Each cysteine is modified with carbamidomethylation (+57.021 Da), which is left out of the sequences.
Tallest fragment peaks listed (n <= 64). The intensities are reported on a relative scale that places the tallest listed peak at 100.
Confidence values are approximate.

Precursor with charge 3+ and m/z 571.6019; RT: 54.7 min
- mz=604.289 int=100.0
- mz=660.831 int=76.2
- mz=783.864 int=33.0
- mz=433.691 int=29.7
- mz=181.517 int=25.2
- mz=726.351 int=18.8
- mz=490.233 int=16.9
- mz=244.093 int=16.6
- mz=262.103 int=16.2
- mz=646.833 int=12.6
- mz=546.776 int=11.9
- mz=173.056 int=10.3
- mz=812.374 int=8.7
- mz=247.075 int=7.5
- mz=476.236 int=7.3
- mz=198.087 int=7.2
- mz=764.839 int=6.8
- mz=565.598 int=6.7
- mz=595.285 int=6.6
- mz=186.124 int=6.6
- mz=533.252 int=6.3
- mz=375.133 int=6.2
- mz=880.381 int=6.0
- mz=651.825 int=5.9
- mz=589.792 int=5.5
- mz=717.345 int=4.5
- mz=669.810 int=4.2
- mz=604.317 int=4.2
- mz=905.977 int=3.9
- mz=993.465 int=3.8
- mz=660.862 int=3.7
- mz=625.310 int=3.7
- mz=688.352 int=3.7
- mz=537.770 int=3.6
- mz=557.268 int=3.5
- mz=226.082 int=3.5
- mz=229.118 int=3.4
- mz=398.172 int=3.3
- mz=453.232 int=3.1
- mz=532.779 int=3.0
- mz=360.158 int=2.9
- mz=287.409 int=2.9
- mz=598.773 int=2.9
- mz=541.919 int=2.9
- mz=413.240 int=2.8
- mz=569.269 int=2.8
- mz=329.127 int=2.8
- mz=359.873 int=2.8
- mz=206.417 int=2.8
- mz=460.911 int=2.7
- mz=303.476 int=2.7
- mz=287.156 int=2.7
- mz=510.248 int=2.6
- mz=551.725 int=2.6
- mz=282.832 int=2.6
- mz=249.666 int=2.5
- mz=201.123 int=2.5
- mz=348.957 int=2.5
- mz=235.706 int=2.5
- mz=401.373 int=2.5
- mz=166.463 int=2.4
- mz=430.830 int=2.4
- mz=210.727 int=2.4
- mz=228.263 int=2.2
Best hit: AAGKGGDGHDLLDLMDGA 99%
Elemental formula: C70H113N21O27S
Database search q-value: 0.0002
Source protein: Protein OSCP1 (CHLRE_17g732100v5, A0A2K3CR17)
Observed mass: 1711.784 Da
Order taken from the database: A1-D7, G8-D10
Assignments: b13++ = 604.289, b14++ = 660.831, b16++ = 783.864, b10++ = 433.691, b15++ = 726.351, b11++ = 490.233, y3-H2O+ = 244.093, y3+ = 262.103, b12++ = 546.776, internal-GD = 173.056, b17++ = 812.374, internal-MD = 247.075, parent-H2O+++ = 565.598, b13-H2O++ = 595.285, internal-GK = 186.124, y4-H2O+ = 375.133, b14-H2O++ = 651.825, b15-H2O++ = 717.345, b12-H2O++ = 537.770, b7+ = 557.268, internal-DL = 229.118, internal-DLM = 360.158, internal-DL-CO = 201.123

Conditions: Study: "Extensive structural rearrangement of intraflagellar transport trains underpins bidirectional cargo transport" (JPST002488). Derived from Chlamydomonas reinhardtii. Recorded for this sample: strain: CC-4422 (dhc1b-3, mt+); genotype: dhc1b-3 temperature-sensitive dynein-2 heavy chain mutant; material: cilia; treatment: 34 °C for 10 hours, in situ DSSO cross-linking; medium: Tris-acetate-phosphate (TAP); extract: DSSO cross-linked peptides, size exclusion chromatography fraction; fraction: SEC C4. The digest was prepared with trypsin. The instrument was Orbitrap Eclipse.